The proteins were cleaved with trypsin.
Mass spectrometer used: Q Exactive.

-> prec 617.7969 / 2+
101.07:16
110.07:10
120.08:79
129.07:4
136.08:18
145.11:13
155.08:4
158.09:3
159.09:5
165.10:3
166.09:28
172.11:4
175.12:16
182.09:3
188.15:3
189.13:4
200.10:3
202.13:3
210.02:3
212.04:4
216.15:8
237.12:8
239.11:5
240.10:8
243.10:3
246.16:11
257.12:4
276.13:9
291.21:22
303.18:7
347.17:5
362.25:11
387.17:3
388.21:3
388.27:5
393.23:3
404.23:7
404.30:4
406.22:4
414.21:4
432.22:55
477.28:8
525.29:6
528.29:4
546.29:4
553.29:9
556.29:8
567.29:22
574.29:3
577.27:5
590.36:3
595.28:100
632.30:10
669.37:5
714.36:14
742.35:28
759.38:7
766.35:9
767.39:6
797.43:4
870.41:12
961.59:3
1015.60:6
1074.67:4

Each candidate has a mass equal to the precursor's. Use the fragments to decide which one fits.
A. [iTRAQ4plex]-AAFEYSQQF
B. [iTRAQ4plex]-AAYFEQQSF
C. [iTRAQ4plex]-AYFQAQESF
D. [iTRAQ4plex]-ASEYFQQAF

D - [iTRAQ4plex]-ASEYFQQAF. b and y ions matched in the spectrum: 2 for A, 2 for B, 2 for C and 8 for D.

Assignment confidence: almost certain
Labelled peaks:
101.07: Imm-Q
120.08: Imm-F
136.08: Imm-Y
145.11: whole tag
166.09: y1
172.11: internal-QA-CO
188.15: a1
200.10: internal-QA
216.15: b1
237.12: y2
257.12: internal-QQ
276.13: internal-FQ
303.18: b2
347.17: y3-H2O
404.23: a3
414.21: b3-H2O
432.22: b3
567.29: a4
577.27: b4-H2O
595.28: b4
714.36: a5
742.35: b5
870.41: b6